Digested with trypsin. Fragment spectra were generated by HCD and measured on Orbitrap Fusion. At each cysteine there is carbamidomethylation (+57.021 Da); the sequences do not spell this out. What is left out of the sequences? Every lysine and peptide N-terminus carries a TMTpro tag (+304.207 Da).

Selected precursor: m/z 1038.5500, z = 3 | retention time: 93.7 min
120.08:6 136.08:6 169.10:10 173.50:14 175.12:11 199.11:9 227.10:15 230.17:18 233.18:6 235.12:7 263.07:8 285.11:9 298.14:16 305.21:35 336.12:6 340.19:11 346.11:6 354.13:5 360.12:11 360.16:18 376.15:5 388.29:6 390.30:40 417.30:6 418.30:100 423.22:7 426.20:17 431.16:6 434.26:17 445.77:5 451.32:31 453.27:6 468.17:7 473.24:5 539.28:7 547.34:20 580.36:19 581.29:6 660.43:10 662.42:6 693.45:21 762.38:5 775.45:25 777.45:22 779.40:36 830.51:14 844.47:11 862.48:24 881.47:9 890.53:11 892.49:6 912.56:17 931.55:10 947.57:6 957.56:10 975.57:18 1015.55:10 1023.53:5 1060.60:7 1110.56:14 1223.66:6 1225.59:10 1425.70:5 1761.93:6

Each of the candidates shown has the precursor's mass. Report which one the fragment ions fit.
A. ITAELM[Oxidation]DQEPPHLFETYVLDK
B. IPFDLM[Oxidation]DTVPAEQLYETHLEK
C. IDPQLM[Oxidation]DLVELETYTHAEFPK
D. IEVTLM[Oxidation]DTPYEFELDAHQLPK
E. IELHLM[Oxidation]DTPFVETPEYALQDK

Choose B, IPFDLM[Oxidation]DTVPAEQLYETHLEK. Matched b and y fragment ions: 2 for A, 13 for B, 2 for C, 4 for D and 4 for E.

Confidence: secure
Identified fragments:
120.08 → Imm-F
136.08 → Imm-Y
298.14 → internal PAE
305.21 → cleaved tag
360.16 → internal PFD
376.15 → internal DLM[Oxidation]
390.30 → a1
418.30 → b1
426.20 → internal PAEQ
451.32 → y1
473.24 → internal PFDL
539.28 → internal PAEQL
580.36 → y2
662.42 → b3
693.45 → y3
777.45 → b4
830.51 → y4
881.47 → y12(2+)
890.53 → b5
931.55 → y5
1060.60 → y6
1223.66 → y7
1761.93 → y12